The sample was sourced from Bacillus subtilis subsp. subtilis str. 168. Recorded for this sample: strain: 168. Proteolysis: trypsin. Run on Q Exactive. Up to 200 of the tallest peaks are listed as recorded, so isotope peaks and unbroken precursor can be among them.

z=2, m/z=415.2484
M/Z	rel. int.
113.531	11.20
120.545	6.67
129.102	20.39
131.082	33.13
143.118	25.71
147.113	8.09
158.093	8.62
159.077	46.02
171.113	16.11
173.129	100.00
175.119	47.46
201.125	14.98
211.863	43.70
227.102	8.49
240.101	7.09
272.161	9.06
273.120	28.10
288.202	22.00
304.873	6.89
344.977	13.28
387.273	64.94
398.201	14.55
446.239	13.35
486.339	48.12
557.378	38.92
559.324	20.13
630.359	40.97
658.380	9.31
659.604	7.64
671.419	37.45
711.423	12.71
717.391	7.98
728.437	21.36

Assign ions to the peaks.
387.27 (y3) | 486.34 (y4) | 175.12 (y1) | 159.08 (b2) | 557.38 (y5) | 671.42 (y6) | 131.08 (a2) | 273.12 (b3) | 143.12 (internal-AV-CO) | 288.20 (y2) | 728.44 (y7) | 171.11 (internal-AV) | 711.42 (y7-NH3) | 158.09 (y1-NH3)

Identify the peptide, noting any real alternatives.
TGNAVVLR
P(correct): 99%

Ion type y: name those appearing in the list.
y1, y2, y3, y4, y5, y6 and y7.

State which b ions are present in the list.
b2 and b3.

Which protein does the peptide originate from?
Gamma-glutamyl phosphate reductase (proA, P39821), residues 138 to 145.